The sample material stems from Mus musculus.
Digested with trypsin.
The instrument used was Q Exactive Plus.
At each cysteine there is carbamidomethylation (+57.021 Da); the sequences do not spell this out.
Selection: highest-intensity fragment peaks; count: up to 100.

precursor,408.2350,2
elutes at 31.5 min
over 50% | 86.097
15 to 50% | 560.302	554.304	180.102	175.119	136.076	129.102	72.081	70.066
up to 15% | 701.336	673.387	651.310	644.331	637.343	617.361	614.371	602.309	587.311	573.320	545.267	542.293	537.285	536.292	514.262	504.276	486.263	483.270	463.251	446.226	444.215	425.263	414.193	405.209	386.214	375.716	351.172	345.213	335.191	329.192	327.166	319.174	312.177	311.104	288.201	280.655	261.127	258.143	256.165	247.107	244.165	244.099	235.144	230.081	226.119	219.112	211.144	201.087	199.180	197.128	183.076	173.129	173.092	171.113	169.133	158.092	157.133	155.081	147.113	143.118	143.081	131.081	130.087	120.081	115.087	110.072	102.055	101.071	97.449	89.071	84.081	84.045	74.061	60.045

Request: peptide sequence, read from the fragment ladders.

The 2+ precursor ion, m/z 408.2350, has neutral mass 814.455 Da.

Beginning at water plus a proton (19.018), read the y ions from the C-terminus:
y1 147.113: +128.095 = K
y3 335.191: +188.078 = perhaps G + M, or S + T (order unknown)
y4 463.251: +128.060 = Q
y5 560.302: +97.051 = P
y6 673.387: +113.085 = L/I
Delta (MH+ - last y): 142.08 = tentatively A + A

b ladder (N-terminus first), start = proton (1.007):
b2 143.081: +142.074 = tentatively A + A
b3 256.165: +113.084 = L/I

These singly charged ions give only part of the sequence: [142.074]LPQ[188.078]K. Any L could be I.

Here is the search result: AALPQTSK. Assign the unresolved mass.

Gap 142.074 -> AA (142.074)
Gap 188.078 -> TS (188.080)
Total: 814.455 Da calculated, 814.455 Da from the precursor.

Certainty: firm
Fragment ions:
immonium S: 60.045
immonium P: 70.066
immonium T: 74.061
immonium Q-NH3: 84.045
immonium K-NH3: 84.081
immonium L/I: 86.097
immonium Q: 101.071
a(2): 115.087
y(1)-H2O: 129.102
y(1)-NH3: 130.087
b(2): 143.081
y(1): 147.113
b(3): 256.165
y(5)^2+: 280.655
int PQT: 327.166
y(3): 335.191
y(4)-NH3: 446.226
y(4): 463.251
y(5)-H2O: 542.293
y(5): 560.302
y(6): 673.387